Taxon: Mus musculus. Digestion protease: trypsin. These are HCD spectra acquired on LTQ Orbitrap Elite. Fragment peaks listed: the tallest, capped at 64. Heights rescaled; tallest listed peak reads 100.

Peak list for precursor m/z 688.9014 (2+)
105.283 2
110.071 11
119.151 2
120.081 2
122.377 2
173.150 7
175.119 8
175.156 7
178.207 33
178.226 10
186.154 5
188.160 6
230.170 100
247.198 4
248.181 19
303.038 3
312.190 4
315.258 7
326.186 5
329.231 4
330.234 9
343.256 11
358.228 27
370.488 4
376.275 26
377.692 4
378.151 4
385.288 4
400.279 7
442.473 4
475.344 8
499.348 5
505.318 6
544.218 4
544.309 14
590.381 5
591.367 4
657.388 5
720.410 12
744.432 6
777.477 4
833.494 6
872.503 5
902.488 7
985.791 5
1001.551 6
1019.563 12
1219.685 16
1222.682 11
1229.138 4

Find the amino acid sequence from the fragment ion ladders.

The 2+ precursor at m/z 688.9014 corresponds to a neutral mass of 1375.788 Da.

y series, read from the C-terminus, beginning at water plus a proton (19.018):
y1 376.275: +357.257 = K(+229.16)
y2 505.318: +129.043 = E
y4 720.410: +215.092 = a gap that fits N + T, or Q + S (order open)
y5 833.494: +113.084 = L/I
y6 1019.563: +186.069 = W
From the final y ion to the whole peptide (MH+): 357.23 = Q with the terminal +229.16

Reading from the N-terminal end, the b series starts at a proton (1.007):
b1 358.228: +357.221 = Q with the terminal +229.16
b2 544.309: +186.081 = W
b3 657.388: +113.079 = L/I
b4 744.432: +87.044 = S
Last b ion to MH+ minus water: 614.35 = unidentified residues

Across the two ladders, b 744.432 to the complement of y 505.318: 128.05 = Q

The match is [+229.1629]-QWLSQEK[+229.1629] (calculated mass 1375.787 Da). The mass differences alone cannot distinguish L from I.

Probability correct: 99%
Fragment assignments: {"230.17": "intact tag", "330.23": "a1", "358.23": "b1", "376.28": "y1", "505.32": "y2", "544.31": "b2", "657.39": "b3", "720.41": "y4", "744.43": "b4", "833.49": "y5", "1001.55": "y6-H2O", "1019.56": "y6"}